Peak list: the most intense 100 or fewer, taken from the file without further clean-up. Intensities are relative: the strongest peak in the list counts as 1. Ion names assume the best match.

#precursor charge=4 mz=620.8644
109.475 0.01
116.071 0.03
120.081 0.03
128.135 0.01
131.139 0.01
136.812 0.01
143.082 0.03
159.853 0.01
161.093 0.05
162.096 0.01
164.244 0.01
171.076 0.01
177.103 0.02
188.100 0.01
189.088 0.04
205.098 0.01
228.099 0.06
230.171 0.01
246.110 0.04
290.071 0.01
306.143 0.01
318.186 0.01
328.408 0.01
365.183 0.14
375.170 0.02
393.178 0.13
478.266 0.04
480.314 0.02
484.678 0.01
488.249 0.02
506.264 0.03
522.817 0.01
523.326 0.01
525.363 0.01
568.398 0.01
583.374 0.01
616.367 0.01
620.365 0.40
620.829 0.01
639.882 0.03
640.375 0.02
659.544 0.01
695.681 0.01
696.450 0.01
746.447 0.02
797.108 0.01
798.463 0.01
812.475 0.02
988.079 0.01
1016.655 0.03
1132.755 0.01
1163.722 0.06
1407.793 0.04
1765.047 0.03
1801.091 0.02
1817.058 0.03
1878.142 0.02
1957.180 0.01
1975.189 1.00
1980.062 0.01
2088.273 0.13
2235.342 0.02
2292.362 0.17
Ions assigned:
120.081	imm. F
128.135	tag reporter
131.139	tag reporter
161.093	a2
162.096	a2 iso1
171.076	b2-H2O
177.103	internal GF-CO
189.088	b2
205.098	internal GF
228.099	b3-H2O
230.171	cleaved tag
246.110	b3
306.143	internal TGF
365.183	a4
375.170	b4-H2O
393.178	b4
478.266	a5
488.249	b5-H2O
506.264	b5
616.367	p-H2O⁴⁺
639.882	y7²⁺
812.475	internal PIK(tmt)ED
1016.655	y5
1163.722	y6
1407.793	y8
1765.047	y9
1878.142	y10
1957.180	y11-H2O
1975.189	y11
2088.273	y12
2235.342	y13
2292.362	y14
Candidate peptides:
  STGFIPIK(tmt)EDFGPEK(tmt)K(tmt) (99%)
Modifications: a TMT 6/10/11-plex tag on K8, a TMT 6/10/11-plex tag on K15 and a TMT 6/10/11-plex tag on K16 | Molecular formula: C107[13C]12H189N22[15N]3O31 | Calculated mass: 2479.4295 Da | Precursor mass error: -0.4 ppm | Matched intensity: 74% | Bonds covered: 10 of 15 | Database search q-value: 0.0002 | Source protein: Microtubule-associated protein 1B (Map1b, P14873) | Location: 1457-1472 | Species: Mus musculus | Neutral mass: 2479.428 Da | Order taken from the database: S1-T2, G12-K16

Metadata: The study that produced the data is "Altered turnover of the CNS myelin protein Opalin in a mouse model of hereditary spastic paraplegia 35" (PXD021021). Sample source (organism): Mus musculus. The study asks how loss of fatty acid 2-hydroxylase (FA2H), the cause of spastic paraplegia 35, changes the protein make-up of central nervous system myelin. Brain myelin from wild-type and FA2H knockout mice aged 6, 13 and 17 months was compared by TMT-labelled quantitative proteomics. Recorded for this sample: material: brain myelin; mixed conditions: wild type and FA2H knockout at 6, 13 and 17 months. The proteins underwent trypsin digestion. MS instrument: LTQ Orbitrap Velos. The peak lists were processed by MaxQuant, which moves fragments of known charge to their 1+ m/z.